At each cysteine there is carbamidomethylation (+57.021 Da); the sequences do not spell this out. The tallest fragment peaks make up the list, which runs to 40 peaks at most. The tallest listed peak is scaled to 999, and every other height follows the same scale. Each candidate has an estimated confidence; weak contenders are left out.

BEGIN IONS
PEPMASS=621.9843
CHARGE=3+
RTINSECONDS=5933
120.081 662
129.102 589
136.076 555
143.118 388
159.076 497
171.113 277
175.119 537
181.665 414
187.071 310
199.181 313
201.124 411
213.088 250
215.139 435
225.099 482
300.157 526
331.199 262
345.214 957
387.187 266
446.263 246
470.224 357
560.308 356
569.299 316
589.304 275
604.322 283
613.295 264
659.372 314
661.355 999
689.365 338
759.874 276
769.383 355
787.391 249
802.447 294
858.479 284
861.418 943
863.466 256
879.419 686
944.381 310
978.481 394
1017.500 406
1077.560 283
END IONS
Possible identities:
#1 DAITSGIEVVW[+31.9898]TNTPTK | 0.90
Monoisotopic mass: 1862.9262 Da; Mass error: +2.6 ppm; Share of listed intensity explained: 55%; Bond coverage: 9 of 16; Protein match: Catalase-peroxidase (katG, P9WIE5); Measured neutral mass: 1862.931 Da; Stretches of unproven order: D1-A2, T4-E8, P15-K17
Explained peaks:
ion	m/z
y3	345.214
y4	446.263
y5	560.308
y6	661.355
y7	879.419
y8	978.481
y9	1077.560
b2	187.071
b3	300.157
b8	787.391
y1-18	129.102
y7-18	861.418
b5-18	470.224
b8-18	769.383
a2	159.076
int. GI-28	143.118
int. GI	171.113
int. IT	215.139
int. SGIE	387.187

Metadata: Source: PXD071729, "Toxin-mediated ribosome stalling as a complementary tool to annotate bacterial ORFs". Sample source (organism): Mycobacterium tuberculosis H37Rv. The enzyme used for digestion was trypsin. MS used: Orbitrap Eclipse.